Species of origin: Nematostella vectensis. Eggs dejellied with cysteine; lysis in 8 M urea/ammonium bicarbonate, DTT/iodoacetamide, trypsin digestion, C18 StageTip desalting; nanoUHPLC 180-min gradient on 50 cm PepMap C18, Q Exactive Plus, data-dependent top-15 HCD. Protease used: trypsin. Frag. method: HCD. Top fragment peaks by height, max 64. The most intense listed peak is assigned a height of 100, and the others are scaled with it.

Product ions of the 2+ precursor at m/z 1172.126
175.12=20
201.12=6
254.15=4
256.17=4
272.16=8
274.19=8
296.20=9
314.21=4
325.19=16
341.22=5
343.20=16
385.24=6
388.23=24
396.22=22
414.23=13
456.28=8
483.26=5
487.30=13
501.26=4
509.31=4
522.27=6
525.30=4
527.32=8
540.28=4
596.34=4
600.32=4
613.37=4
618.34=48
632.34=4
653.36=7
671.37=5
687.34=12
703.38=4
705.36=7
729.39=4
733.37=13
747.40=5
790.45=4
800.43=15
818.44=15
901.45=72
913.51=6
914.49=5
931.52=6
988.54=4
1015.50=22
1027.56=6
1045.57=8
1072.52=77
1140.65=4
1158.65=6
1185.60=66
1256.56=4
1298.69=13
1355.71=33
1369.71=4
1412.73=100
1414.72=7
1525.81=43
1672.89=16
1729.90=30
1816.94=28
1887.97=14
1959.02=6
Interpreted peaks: y14 = 1412.73; y10 = 1072.52; y8 = 901.45; y11 = 1185.60; y5 = 618.34; y15 = 1525.81; y13 = 1355.71; y17 = 1729.90; y18 = 1816.94; y3 = 388.23; y9 = 1015.50; y1 = 175.12; internal SLAA = 343.20; y16 = 1672.89; b9-H2O = 800.43; b9 = 818.44; y19 = 1887.97; y12 = 1298.69; y4 = 487.30; y6 = 733.37; b3-H2O = 296.20; internal SLA = 272.16; b6 = 527.32; b5 = 456.28; y2 = 274.19; b12 = 1045.57; b8-H2O = 653.36; b12-H2O = 1027.56; b13 = 1158.65; y20 = 1959.02; b10 = 931.52; b2 = 201.12; b10-H2O = 913.51; b4 = 385.24; b8 = 671.37; internal LGGI = 341.22; internal SLA-H2O = 254.15; a9 = 790.45; b3 = 314.21; internal LAA = 256.17; b11 = 988.54; b7-H2O = 596.34; b6-H2O = 509.31
Candidate: ISLAAASGFLGGILGNPADMVNVR
Estimated confidence: 0.99
Alternatives: none
Mods: none | Molecular formula: C103H171N29O31S | Monoisotopic mass: 2342.2417 Da | Bonds covered: 21 of 23 | Species: Nematostella vectensis | Stretches of unproven order: I1-S2, P17-A18